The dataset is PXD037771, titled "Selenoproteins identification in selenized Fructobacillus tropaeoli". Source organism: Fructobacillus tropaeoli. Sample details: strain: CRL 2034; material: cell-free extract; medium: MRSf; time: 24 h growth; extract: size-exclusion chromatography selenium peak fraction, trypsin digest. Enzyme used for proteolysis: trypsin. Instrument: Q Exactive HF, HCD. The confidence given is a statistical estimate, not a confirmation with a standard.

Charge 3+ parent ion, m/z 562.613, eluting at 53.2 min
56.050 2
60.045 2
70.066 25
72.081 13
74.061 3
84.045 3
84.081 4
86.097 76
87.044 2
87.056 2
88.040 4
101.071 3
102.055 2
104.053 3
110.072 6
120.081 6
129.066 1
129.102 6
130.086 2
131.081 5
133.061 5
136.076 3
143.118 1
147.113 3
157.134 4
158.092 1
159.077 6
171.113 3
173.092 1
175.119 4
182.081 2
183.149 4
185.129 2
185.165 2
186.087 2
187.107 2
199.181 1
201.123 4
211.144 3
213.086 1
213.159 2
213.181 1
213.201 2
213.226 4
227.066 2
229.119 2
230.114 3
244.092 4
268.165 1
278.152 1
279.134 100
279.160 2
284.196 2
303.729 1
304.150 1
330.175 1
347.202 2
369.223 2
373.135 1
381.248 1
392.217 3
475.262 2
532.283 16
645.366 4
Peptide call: GNFHELDDLLGQTAR (90%)
Elemental formula: C72H112N22O25
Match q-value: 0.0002
Residues whose order the peaks leave open: G1-L9, T13-A14
Peak identities: 74.061 = Imm-T | 84.045 = Imm-E-H2O | 86.097 = Imm-L/I | 87.056 = Imm-N | 88.040 = Imm-D | 101.071 = Imm-Q | 102.055 = Imm-E | 110.072 = Imm-H | 120.081 = Imm-F | 158.092 = y1-NH3 | 175.119 = y1 | 284.196 = int. LLG | 330.175 = y3-NH3 | 347.202 = y3 | 475.262 = y4 | 532.283 = y5 | 645.366 = y6